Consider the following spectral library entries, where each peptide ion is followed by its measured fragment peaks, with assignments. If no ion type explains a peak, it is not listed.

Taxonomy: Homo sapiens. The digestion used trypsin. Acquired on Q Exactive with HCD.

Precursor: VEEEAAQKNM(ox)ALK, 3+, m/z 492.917
mz 919.501, ab 17, ann y8
mz 848.470, ab 15, ann y7
mz 720.409, ab 17, ann y6
mz 689.838, ab 57, ann y12++ M+1
mz 689.338, ab 54, ann y12++
mz 680.835, ab 29, ann y12-H2O++ M+1
mz 680.333, ab 27, ann y12-H2O++
mz 657.337, ab 42, ann y12-CH4SO++
mz 624.817, ab 71, ann y11++
mz 615.812, ab 22, ann y11-H2O++
mz 593.319, ab 26, ann y11-CH4SO++ M+1
mz 592.818, ab 26, ann y11-CH4SO++
mz 592.312, ab 19, ann y5
mz 560.295, ab 9, ann y10++
mz 495.773, ab 29, ann y9++
mz 463.776, ab 17, ann y9-CH4SO++
mz 460.255, ab 17, ann y8++
mz 388.135, ab 9, ann int EEE
mz 370.125, ab 21, ann int EEE-H2O
mz 260.197, ab 16, ann y2
mz 259.093, ab 29, ann int EE
mz 241.082, ab 29, ann int EE-H2O
mz 231.098, ab 23, ann int EE-CO
mz 229.119, ab 61, ann b2
mz 201.124, ab 100, ann a2
mz 147.113, ab 43, ann y1
mz 130.087, ab 26, ann y1-NH3
mz 129.103, ab 40, ann y1-H2O
ID confidence: confident